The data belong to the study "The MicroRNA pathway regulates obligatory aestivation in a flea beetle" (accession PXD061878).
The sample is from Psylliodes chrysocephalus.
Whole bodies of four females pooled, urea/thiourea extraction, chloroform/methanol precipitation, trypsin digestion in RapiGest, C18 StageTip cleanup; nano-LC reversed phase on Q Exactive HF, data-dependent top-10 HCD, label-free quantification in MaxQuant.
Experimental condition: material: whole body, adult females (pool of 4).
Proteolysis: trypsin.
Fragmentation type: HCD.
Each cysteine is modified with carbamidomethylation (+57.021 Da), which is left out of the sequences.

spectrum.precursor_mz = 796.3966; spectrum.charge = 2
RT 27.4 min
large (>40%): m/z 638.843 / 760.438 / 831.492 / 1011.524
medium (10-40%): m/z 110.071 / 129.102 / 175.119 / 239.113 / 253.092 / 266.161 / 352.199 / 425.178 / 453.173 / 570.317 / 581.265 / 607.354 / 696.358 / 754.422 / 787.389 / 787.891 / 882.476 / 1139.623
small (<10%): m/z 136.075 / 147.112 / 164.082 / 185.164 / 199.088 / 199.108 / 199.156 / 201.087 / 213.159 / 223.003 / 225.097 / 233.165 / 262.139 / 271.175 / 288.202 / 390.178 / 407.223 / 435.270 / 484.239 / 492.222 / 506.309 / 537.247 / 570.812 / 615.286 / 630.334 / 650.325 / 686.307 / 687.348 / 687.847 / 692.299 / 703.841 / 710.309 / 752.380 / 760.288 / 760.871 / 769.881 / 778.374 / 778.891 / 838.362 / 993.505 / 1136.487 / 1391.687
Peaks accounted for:
* 110.07 = imm H
* 175.12 = y1
* 201.09 = b2
* 225.10 = int DH-CO
* 253.09 = int DH
* 266.16 = int HK
* 271.18 = y2-NH3
* 288.20 = y2
* 425.18 = a4
* 435.27 = y3
* 453.17 = b4
* 506.31 = y4
* 570.32 = y9^2
* 581.27 = b5
* 607.35 = y5
* 630.33 = y10-NH3^2
* 638.84 = y10^2
* 687.35 = y11-H2O^2
* 687.85 = y11-NH3^2
* 692.30 = b6-H2O
* 696.36 = y11^2
* 710.31 = b6
* 754.42 = y6
* 760.87 = y12^2
* 787.39 = parent-H2O^2
* 787.89 = parent-NH3^2
* 838.36 = b7
* 882.48 = y7
* 993.51 = y8-H2O
* 1011.52 = y8
* 1139.62 = y9
* 1391.69 = y11
Match: AEDHKEQFTAFIR
Probability correct: 0.99
Not ruled out: nothing close
Modifications: none
Formula: C71H106N20O22
Error: -0.3 ppm
Share of listed intensity explained: 63%
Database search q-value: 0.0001
Observed mass: 1590.779 Da